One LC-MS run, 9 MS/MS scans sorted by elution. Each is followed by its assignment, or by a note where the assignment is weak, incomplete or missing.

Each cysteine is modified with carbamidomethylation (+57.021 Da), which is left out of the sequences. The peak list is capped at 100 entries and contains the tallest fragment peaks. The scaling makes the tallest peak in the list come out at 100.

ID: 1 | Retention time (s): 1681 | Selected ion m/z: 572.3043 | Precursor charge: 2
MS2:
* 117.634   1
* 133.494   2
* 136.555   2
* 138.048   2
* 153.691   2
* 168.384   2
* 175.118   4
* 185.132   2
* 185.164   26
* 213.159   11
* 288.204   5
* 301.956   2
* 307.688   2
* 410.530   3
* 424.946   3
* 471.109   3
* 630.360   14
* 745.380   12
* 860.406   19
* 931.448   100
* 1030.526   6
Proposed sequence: LVADDNVEIR (99%)
Bonds covered: 7 of 9
Protein: HPr kinase/phosphorylase (hprK, P60700)
Protein's organism: Staphylococcus aureus
Precursor neutral mass: 1142.594 Da
Assignments: 175.118 [y1+]; 288.204 [y2+]; 630.360 [y5+]; 745.380 [y6+]; 860.406 [y7+]; 931.448 [y8+]; 1030.526 [y9+]; 213.159 [b2+]; 185.164 [a2+]

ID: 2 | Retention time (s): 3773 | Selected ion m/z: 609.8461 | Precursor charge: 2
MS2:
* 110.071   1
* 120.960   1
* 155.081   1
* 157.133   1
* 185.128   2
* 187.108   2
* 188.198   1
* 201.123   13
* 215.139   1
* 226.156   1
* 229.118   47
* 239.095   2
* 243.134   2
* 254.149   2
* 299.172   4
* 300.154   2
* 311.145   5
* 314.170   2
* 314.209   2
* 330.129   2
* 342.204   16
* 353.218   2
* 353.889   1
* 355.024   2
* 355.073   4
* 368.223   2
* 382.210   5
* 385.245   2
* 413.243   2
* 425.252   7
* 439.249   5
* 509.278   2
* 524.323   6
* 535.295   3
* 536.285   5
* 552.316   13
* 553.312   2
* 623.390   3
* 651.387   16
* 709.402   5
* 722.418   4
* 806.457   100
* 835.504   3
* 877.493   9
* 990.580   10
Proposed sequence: VEALQNIYLR (85%)
Bonds covered: 3 of 9
Precursor neutral mass: 1217.678 Da
Assignments: 806.457 [y6+]; 990.580 [y8+]; 229.118 [b2+]; 300.154 [b3+]; 413.243 [b4+]; 201.123 [a2+]; 385.245 [a4+]; 157.133 [internal-AL-CO]; 185.128 [internal-AL]; 314.170 [internal-EAL]

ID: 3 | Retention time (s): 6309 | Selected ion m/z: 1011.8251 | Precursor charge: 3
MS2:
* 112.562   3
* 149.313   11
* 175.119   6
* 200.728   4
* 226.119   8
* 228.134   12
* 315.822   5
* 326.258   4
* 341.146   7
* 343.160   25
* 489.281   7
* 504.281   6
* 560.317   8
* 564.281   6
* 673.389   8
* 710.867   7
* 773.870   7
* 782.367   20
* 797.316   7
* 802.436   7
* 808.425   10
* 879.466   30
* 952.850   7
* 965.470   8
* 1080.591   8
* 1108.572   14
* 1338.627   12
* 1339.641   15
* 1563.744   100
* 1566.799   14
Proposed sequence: ETLPSIIEGTNESVPQDDTQATFASNIR (90%)
Bonds covered: 8 of 27
Protein: Methionyl-tRNA formyltransferase (fmt, P64136)
Protein's organism: Staphylococcus aureus
Precursor neutral mass: 3032.453 Da
Assignments: 175.119 [y1+]; 489.281 [y4+]; 560.317 [y5+]; 808.425 [y7+]; 879.466 [y8+]; 1108.572 [y10+]; 1338.627 [y12+]; 1563.744 [y14+]; 782.367 [y14++]; 773.870 [y14-NH3++]; 226.119 [internal-PQ]; 228.134 [internal-NI]; 341.146 [internal-PQD]; 1339.641 [y12+ M+1]

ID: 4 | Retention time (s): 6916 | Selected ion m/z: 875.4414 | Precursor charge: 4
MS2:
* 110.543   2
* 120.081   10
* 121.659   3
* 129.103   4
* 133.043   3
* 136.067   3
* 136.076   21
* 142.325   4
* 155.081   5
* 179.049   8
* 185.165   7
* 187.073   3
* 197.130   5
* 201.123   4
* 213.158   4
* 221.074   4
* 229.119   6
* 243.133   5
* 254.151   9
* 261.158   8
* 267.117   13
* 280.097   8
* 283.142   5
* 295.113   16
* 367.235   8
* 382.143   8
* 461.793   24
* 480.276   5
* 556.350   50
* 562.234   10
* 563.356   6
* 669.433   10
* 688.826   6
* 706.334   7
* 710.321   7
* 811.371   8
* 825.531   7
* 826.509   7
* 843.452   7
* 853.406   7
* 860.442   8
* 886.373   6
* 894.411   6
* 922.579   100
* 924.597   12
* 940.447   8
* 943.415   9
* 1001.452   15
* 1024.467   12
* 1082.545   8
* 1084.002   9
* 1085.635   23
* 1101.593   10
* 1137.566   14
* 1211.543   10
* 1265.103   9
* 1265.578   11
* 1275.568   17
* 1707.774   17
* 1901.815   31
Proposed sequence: M[+15.9949]FSPSPAHFGAEPNSNTNVIDLAYPGVLPVVNK (90%)
Bonds covered: 9 of 32
Protein: Aspartyl/glutamyl-tRNA(Asn/Gln) amidotransferase subunit B (gatB, Q9RF06)
Protein's organism: Staphylococcus aureus
Precursor neutral mass: 3497.736 Da
Assignments: 261.158 [y2+]; 556.350 [y5+]; 669.433 [y6+]; 825.531 [y8+]; 922.579 [y9+]; 461.793 [y9++]; 1085.635 [y10+]; 295.113 [b2+]; 382.143 [b3+]; 1001.452 [b19++]; 129.103 [y1-H2O+]; 886.373 [b17-NH3++]; 267.117 [a2+]; 155.081 [internal-PG]; 197.130 [internal-PV]; 201.123 [internal-ID-CO]; 229.119 [internal-ID]; 254.151 [internal-PGV]; 367.235 [internal-PGVL]; 563.356 [internal-PGVLPV]; 120.081 [Imm-F]; 136.076 [Imm-Y]

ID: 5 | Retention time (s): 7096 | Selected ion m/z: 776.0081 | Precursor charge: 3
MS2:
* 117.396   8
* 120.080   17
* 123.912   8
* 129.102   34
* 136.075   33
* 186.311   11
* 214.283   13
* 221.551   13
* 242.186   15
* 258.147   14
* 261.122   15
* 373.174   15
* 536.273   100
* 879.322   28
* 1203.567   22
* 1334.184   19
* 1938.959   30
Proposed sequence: IM[+15.9949]QESCNMLDYFEIPYEK (55%)
Precursor neutral mass: 2325.002 Da
Assignments: 536.273 [y4+]; 1203.567 [y9+]; 261.122 [b2+]; 879.322 [b7+]; 129.102 [y1-H2O+]; 258.147 [y2-H2O+]; 120.080 [Imm-F]; 136.075 [Imm-Y]

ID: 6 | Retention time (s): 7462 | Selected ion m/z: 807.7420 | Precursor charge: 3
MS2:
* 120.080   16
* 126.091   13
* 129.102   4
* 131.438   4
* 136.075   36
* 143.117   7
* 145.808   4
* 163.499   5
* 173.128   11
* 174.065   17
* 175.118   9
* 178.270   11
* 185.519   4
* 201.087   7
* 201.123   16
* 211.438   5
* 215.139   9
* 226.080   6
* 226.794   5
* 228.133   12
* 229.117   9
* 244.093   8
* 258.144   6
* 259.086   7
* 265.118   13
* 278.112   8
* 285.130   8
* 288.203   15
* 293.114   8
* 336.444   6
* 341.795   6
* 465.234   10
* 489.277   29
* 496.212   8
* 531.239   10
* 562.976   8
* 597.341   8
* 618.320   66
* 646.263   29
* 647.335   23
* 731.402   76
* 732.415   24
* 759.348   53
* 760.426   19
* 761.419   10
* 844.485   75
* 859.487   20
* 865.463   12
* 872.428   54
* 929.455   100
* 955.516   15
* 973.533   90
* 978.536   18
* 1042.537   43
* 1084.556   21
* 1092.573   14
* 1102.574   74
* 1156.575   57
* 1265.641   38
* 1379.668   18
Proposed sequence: HFM[+15.9949]VDILGLNYEELLENSIR (99%)
Bonds covered: 16 of 19
Precursor neutral mass: 2420.204 Da
Assignments: 175.118 [y1+]; 288.203 [y2+]; 489.277 [y4+]; 618.320 [y5+]; 731.402 [y6+]; 844.485 [y7+]; 973.533 [y8+]; 1102.574 [y9+]; 1265.641 [y10+]; 1379.668 [y11+]; 285.130 [b2+]; 531.239 [b4+]; 646.263 [b5+]; 759.348 [b6+]; 872.428 [b7+]; 929.455 [b8+]; 465.234 [b8++]; 1042.537 [b9+]; 1156.575 [b10+]; 955.516 [y8-H2O+]; 1084.556 [y9-H2O+]; 978.536 [b9-CH4SO+]; 173.128 [internal-SI-CO]; 201.123 [internal-SI]; 226.080 [internal-EN-H2O]; 228.133 [internal-LN]; 229.117 [internal-DI]; 244.093 [internal-EN]; 265.118 [internal-YE-CO]; 278.112 [internal-NY]; 293.114 [internal-YE]; 120.080 [Imm-F]; 136.075 [Imm-Y]

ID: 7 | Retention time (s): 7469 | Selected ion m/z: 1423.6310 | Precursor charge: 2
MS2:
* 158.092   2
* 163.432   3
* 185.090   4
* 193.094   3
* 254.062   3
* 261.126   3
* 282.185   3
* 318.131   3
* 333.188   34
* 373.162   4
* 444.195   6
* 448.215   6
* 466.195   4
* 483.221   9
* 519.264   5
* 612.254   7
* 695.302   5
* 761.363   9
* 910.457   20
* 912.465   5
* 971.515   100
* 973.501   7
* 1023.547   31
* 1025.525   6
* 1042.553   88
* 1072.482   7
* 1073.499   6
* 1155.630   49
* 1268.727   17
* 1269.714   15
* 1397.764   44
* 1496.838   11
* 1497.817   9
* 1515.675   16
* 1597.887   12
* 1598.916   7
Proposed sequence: GYTTEM[+15.9949]LINYEPSMQYFNEWWK (60%)
Precursor neutral mass: 2845.247 Da
Assignments: 333.188 [y2+]; 519.264 [y3+]; 1072.482 [y7+]; 1515.675 [b13+]; 193.094 [a2+]
Probably co-isolated: TTDVTGVVHLPEGTEM[+15.9949]VM[+15.9949]PGDNVEMTVELIAPIAIEDGTR (3+), giving 318.131 [b3+]; 448.215 [y4+]; 910.457 [b9+]; 971.515 [y9+]; 1023.547 [b10+]; 1042.553 [y10+]; 1155.630 [y11+]; 1268.727 [y12+]; 1397.764 [y13+]; 1496.838 [y14+]; 1597.887 [y15+]

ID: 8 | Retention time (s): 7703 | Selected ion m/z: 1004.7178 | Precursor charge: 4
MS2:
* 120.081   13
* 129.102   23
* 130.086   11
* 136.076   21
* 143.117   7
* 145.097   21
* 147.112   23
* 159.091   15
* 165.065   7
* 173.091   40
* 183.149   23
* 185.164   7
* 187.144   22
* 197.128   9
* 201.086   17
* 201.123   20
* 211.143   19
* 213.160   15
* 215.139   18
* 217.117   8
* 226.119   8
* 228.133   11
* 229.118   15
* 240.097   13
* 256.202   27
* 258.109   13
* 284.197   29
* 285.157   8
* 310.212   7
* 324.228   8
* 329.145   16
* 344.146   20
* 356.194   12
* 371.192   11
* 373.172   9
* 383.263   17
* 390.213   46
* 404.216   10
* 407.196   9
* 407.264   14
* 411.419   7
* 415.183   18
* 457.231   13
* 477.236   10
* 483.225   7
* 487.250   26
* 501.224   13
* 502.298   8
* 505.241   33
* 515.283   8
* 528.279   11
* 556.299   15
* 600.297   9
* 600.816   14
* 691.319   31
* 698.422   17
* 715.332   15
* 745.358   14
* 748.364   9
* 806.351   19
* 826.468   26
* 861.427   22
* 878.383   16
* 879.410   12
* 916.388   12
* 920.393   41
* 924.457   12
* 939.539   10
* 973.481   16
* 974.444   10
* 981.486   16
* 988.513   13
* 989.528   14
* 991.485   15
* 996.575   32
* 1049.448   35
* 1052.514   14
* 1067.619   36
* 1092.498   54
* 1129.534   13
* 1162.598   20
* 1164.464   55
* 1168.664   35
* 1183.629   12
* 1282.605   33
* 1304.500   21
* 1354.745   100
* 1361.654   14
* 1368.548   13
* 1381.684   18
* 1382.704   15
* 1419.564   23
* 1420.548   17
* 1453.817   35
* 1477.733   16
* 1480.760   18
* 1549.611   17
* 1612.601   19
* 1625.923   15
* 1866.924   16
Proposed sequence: TAAEQVDYLEQLVDKYPIITIEDGM[+15.9949]DENDWDGWK (99%)
Bonds covered: 18 of 33
Precursor neutral mass: 4014.842 Da
Assignments: 147.112 [y1+]; 390.213 [y3+]; 505.241 [y4+]; 691.319 [y5+]; 806.351 [y6+]; 920.393 [y7+]; 1049.448 [y8+]; 1164.464 [y9+]; 1612.601 [y13+]; 173.091 [b2+]; 373.172 [b4+]; 501.224 [b5+]; 600.297 [b6+]; 715.332 [b7+]; 878.383 [b8+]; 991.485 [b9+]; 1361.654 [b12+]; 1866.924 [b16+]; 129.102 [y1-H2O+]; 130.086 [y1-NH3+]; 226.119 [b3-H2O+]; 483.225 [b5-H2O+]; 973.481 [b9-H2O+]; 974.444 [b9-NH3+]; 145.097 [a2+]; 324.228 [internal-PII]; 329.145 [internal-AEQ]; 371.192 [internal-LEQ]; 407.196 [internal-DKY]; 415.183 [internal-IEDG]; 136.076 [Imm-Y]; 159.091 [Imm-W]
Probably co-isolated: DIDLVVWTAGIQPVEVVR (2+), giving 229.118 [b2+]; 344.146 [b3+]; 457.231 [b4+]; 502.298 [y4+]; 556.299 [b5+]; 698.422 [y6+]; 1067.619 [y10+]; 1168.664 [y11+]; 1183.629 [b11+]; 1354.745 [y12+]; 1453.817 [y13+]

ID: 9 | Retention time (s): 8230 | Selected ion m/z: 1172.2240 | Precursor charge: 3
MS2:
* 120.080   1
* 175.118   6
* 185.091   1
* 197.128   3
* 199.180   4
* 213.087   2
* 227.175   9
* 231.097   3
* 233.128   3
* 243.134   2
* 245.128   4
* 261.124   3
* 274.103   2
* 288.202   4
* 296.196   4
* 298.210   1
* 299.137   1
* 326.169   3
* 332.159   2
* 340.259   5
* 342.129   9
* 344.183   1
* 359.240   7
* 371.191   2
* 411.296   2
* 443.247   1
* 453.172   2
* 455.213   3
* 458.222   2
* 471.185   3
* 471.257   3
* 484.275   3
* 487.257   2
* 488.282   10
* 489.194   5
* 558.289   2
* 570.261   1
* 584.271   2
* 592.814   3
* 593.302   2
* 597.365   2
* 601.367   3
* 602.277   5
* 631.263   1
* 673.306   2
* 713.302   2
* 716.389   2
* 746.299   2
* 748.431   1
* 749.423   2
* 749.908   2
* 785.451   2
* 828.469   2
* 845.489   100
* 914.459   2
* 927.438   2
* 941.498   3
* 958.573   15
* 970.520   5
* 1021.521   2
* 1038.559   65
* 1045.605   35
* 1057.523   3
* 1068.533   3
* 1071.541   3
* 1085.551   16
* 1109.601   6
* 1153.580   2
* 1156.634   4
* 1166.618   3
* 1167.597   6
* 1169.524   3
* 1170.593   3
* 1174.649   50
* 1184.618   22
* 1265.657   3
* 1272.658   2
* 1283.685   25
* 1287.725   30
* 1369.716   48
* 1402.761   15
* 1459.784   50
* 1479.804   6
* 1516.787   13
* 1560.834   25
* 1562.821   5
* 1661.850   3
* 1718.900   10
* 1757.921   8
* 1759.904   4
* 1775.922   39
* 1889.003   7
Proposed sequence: MFASSLDAMFNDLTPDEIFPYAPPQGIEELR (90%)
Bonds covered: 9 of 30
Precursor neutral mass: 3513.650 Da
Assignments: 175.118 [y1+]; 288.202 [y2+]; 716.389 [y6+]; 941.498 [y8+]; 471.257 [y8++]; 1038.559 [y9+]; 1109.601 [y10+]; 1272.658 [y11+]; 1369.716 [y12+]; 1516.787 [y13+]; 1021.521 [y9-NH3+]; 120.080 [Imm-F]

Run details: Species of origin: Staphylococcus aureus. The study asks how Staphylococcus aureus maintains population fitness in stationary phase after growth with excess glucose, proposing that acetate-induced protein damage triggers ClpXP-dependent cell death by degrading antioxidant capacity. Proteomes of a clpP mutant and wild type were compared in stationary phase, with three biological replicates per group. Proteins were digested with trypsin. Analysis was carried out on Orbitrap Fusion Lumos.